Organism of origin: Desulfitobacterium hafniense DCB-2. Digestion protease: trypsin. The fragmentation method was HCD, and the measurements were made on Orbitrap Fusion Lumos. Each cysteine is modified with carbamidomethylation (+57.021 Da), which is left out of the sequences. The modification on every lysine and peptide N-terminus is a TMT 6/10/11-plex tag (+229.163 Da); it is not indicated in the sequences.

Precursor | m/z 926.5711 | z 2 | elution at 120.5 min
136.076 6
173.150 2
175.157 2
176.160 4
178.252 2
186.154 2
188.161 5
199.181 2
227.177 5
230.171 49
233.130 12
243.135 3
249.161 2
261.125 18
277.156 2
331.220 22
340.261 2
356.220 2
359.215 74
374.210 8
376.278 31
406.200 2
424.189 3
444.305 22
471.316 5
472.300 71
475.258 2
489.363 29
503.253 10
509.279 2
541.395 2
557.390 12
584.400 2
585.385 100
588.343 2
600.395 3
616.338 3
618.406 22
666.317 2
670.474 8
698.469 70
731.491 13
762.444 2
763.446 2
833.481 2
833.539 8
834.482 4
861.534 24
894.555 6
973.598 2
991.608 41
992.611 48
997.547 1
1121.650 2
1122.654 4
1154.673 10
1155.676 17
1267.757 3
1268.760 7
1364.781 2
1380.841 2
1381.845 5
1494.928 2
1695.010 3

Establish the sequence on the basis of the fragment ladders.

For the precursor at m/z 926.5711 in charge state 2+, the neutral mass is 1851.128 Da.

Series: y; read from: C-terminus; start: water plus a proton (19.018):
y1 376.278: +357.260 = K(+229.16)
y2 489.363: +113.085 = L/I
y3 618.406: +129.043 = E
y4 731.491: +113.085 = L/I
y5 894.555: +163.064 = Y
y6 991.608: +97.053 = P
y7 1154.673: +163.065 = Y
y8 1267.757: +113.084 = L/I
y9 1380.841: +113.084 = L/I
Between the last y ion and the whole peptide (MH+): 471.29 = a gap (could be E + L/I, after taking off the terminal +229.16, in either order)

Series: b; read from: N-terminus; start: a proton (1.007):
b1 359.215: +358.208 = E with the terminal +229.16
b2 472.300: +113.085 = L/I
b3 585.385: +113.085 = L/I
b4 698.469: +113.084 = L/I
b5 861.534: +163.065 = Y
b7 1121.650: +260.116 = a gap (could be L/I + M(+15.99), or P + Y, in either order)

EILLYPYIELK, calculated mass 1851.116 Da, is the peptide that was matched. Caveat: nothing in these steps tells L from I.

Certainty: confident
Peaks accounted for: b3+ at 585.39 | b1+ at 359.22 | b2+ at 472.30 | b4+ at 698.47 | intact tag at 230.17 | y6+ 13C at 992.61 | y6+ at 991.61 | y1+ at 376.28 | y2+ at 489.36 | b5+ at 861.53 | y3+ at 618.41 | a1+ at 331.22 | a2+ at 444.31 | YP internal at 261.13 | y4+ at 731.49 | a3+ at 557.39 | YP-CO internal at 233.13 | y7+ at 1154.67 | PYIE internal at 503.25 | a4+ at 670.47 | a5+ at 833.54 | LYP internal at 374.21 | imm. Y at 136.08 | y5+ at 894.56 | IL internal at 227.18 | YPY internal at 424.19 | y3-H2O+ at 600.40 | y8+ at 1267.76 | PYIEL internal at 616.34 | IE internal at 243.14 | LY-CO internal at 249.16 | IL-CO internal at 199.18 | y6-H2O+ at 973.60 | LY internal at 277.16 | b7+ at 1121.65 | IEL internal at 356.22 | y9+ at 1380.84 | ILL internal at 340.26 | YIE internal at 406.20